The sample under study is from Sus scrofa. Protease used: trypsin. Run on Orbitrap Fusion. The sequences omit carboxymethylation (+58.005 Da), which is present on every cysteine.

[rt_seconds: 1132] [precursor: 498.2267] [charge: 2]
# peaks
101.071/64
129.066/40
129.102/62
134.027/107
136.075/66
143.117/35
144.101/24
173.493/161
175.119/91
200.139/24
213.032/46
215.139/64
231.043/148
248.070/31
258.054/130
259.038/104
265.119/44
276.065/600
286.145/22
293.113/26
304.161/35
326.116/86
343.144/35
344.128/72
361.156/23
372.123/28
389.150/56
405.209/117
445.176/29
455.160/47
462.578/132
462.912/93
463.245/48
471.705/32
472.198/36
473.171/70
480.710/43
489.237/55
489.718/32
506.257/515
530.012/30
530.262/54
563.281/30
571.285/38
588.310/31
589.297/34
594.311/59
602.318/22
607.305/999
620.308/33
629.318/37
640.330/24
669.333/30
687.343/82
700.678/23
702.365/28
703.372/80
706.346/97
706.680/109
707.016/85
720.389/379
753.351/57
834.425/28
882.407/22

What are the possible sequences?
CNITTTER
Conf.: very high
Competing matches: nothing close

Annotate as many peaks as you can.
175.119 y1 +R, 304.161 y2 +E, 405.209 y3 +T, 506.257 y4 +T, 607.305 y5 +T, 720.389 y6 +I, 834.425 y7 +N, 276.065 b2 +CN, 389.150 b3 +I, 589.297 y5-H2O, 258.054 b2-H2O, 259.038 b2-NH3, 372.123 b3-NH3, 473.171 b4-NH3, 134.027 a1, 248.070 a2, 361.156 a3, 489.718 precursor-NH3++, 215.139 internal IT

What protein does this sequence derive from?
Titin (A0A480SN35), residues 3381 to 3388; it is shared, with other genes numbering 3.

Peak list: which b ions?
b2 and b3.